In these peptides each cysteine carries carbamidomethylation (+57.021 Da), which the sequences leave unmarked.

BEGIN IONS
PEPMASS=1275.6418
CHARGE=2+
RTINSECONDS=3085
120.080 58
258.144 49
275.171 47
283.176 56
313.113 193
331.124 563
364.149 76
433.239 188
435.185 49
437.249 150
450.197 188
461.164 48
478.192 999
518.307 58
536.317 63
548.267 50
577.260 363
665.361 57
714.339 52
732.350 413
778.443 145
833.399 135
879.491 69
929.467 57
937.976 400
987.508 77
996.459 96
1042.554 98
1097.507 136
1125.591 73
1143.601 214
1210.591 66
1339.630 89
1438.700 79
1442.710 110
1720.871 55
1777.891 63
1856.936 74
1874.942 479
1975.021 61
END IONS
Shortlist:
1) (+43.01)-ATDFVVPGPGKVEITYTPSDGTQK (0.99)
Precursor mass error: +1.6 ppm; Bonds covered: 16 of 23; Species: Homo sapiens; Observed mass: 2549.269 Da
Fragment assignments:
m/z 120.080: imm F
m/z 258.144: y2-NH3
m/z 275.171: y2
m/z 283.176: internal-PGK
m/z 313.113: b3-H2O
m/z 331.124: b3
m/z 364.149: internal-TDF
m/z 433.239: y4
m/z 437.249: internal-PGPGK
m/z 450.197: a4
m/z 478.192: b4
m/z 536.317: internal-PGPGKV
m/z 548.267: y5
m/z 577.260: b5
m/z 714.339: y7-H2O
m/z 732.350: y7
m/z 833.399: y8
m/z 929.467: y18-NH3++
m/z 937.976: y18++
m/z 987.508: y19++
m/z 996.459: y9
m/z 1097.507: y10
m/z 1210.591: y11
m/z 1339.630: y12
m/z 1438.700: y13
m/z 1720.871: y16
m/z 1777.891: y17
m/z 1856.936: y18-H2O
m/z 1874.942: y18

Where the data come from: Taxon: Homo sapiens. Experimental condition: clinical group: histologically normal; time: fetal; material: testis; extract: basic reversed-phase peptide fractionation; method: basic reversed-phase fractionation, LTQ Orbitrap Elite; fraction: 08. Enzymatic digestion was performed using trypsin. Ion dissociation was performed by HCD.